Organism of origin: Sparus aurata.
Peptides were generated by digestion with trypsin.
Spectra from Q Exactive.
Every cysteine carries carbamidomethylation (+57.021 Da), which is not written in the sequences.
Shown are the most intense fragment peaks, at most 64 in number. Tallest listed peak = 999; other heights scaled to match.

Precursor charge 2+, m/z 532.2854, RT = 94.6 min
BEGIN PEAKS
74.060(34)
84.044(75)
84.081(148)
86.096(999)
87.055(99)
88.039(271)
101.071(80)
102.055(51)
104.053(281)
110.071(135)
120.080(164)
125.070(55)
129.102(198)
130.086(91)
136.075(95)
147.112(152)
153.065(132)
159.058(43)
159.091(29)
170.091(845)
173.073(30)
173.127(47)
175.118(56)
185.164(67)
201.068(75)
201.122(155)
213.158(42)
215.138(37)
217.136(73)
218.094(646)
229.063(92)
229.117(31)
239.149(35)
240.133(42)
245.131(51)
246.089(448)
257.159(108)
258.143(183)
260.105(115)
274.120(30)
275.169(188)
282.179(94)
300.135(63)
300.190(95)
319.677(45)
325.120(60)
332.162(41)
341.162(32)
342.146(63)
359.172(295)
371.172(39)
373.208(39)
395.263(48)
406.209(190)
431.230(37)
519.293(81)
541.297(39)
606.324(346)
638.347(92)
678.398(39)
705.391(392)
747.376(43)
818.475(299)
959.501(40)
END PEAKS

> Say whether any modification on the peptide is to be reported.
Negative.

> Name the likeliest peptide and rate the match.
  NMLVSLMQK: secure

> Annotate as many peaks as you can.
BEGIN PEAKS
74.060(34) [n/a]
84.044(75) [imm Q-NH3]
84.081(148) [imm K-NH3]
86.096(999) [imm L/I]
87.055(99) [a1]
88.039(271) [n/a]
101.071(80) [imm Q]
102.055(51) [n/a]
104.053(281) [imm M]
110.071(135) [n/a]
120.080(164) [n/a]
125.070(55) [n/a]
129.102(198) [y1-H2O]
130.086(91) [y1-NH3]
136.075(95) [n/a]
147.112(152) [y1]
153.065(132) [n/a]
159.058(43) [n/a]
159.091(29) [n/a]
170.091(845) [n/a]
173.073(30) [n/a]
173.127(47) [int. SL-CO]
175.118(56) [n/a]
185.164(67) [int. LV-CO]
201.068(75) [n/a]
201.122(155) [int. SL]
213.158(42) [int. LV]
215.138(37) [n/a]
217.136(73) [int. ML-CO]
218.094(646) [a2]
229.063(92) [b2-NH3]
229.117(31) [n/a]
239.149(35) [n/a]
240.133(42) [n/a]
245.131(51) [int. ML]
246.089(448) [b2]
257.159(108) [y2-H2O]
258.143(183) [y2-NH3]
260.105(115) [int. MQ]
274.120(30) [n/a]
275.169(188) [y2]
282.179(94) [int. LVS-H2O]
300.135(63) [n/a]
300.190(95) [int. LVS]
319.677(45) [n/a]
325.120(60) [n/a]
332.162(41) [int. SLM]
341.162(32) [b3-H2O]
342.146(63) [b3-NH3]
359.172(295) [b3]
371.172(39) [n/a]
373.208(39) [n/a]
395.263(48) [n/a]
406.209(190) [y3]
431.230(37) [int. MLVS]
519.293(81) [y4]
541.297(39) [n/a]
606.324(346) [y5]
638.347(92) [n/a]
678.398(39) [n/a]
705.391(392) [y6]
747.376(43) [n/a]
818.475(299) [y7]
959.501(40) [n/a]
END PEAKS

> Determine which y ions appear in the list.
y1, y2, y3, y4, y5, y6 and y7.

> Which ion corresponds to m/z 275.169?
For m/z 275.169, the assignment is y2: the last 2 residues (QK), charge 1+.